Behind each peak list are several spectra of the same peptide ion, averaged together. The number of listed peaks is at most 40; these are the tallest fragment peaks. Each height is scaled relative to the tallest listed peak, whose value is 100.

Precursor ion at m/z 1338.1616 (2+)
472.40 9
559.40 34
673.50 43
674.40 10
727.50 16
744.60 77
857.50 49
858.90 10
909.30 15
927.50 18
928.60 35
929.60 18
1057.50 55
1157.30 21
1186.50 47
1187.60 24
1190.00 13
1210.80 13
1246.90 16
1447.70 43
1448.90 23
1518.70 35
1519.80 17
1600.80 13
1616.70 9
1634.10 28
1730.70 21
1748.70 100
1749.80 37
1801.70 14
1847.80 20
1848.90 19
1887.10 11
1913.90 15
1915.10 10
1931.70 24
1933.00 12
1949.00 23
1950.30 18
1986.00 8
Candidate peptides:
  LALADAGDTVDDANFEEALANSAILR (near certain)
Modifications: none; Molecular formula: C114H183N31O43; Calculated monoisotopic mass: 2674.3086 Da; From protein: Putative leucine--tRNA ligase, cytoplasmic (lrs1, Q10490); Organism: Schizosaccharomyces pombe; Residues the ladder does not order: L1-L3, A4-D8, N14-F15, A23-R26
Labelled peaks: {"472.40": "y(4)", "559.40": "y(5)", "673.50": "y(6)", "674.40": "y(6) iso1", "727.50": "b(8) or y(7)-NH3", "744.60": "y(7)", "857.50": "y(8)", "909.30": "b(10)-H2O", "927.50": "b(10)", "928.60": "y(9)", "929.60": "y(9) iso1", "1057.50": "y(10)", "1157.30": "b(12)", "1186.50": "y(11)", "1187.60": "y(11) iso1", "1190.00": "y(23)++", "1447.70": "y(13)", "1518.70": "y(14)", "1519.80": "y(14) iso1", "1600.80": "b(16)-H2O", "1616.70": "y(15)-NH3", "1730.70": "b(17)-NH3 or y(16)-H2O", "1748.70": "y(16)", "1749.80": "y(16) iso1", "1801.70": "b(18)-NH3", "1847.80": "y(17)", "1848.90": "y(17) iso1", "1913.90": "b(19)-H2O", "1915.10": "b(19)-H2O iso1", "1931.70": "b(19)", "1949.00": "y(18)", "1986.00": "b(20)-NH3"}

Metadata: Species: Schizosaccharomyces pombe. Fragmented using CID. Fragment m/z values are accurate only to about 0.5.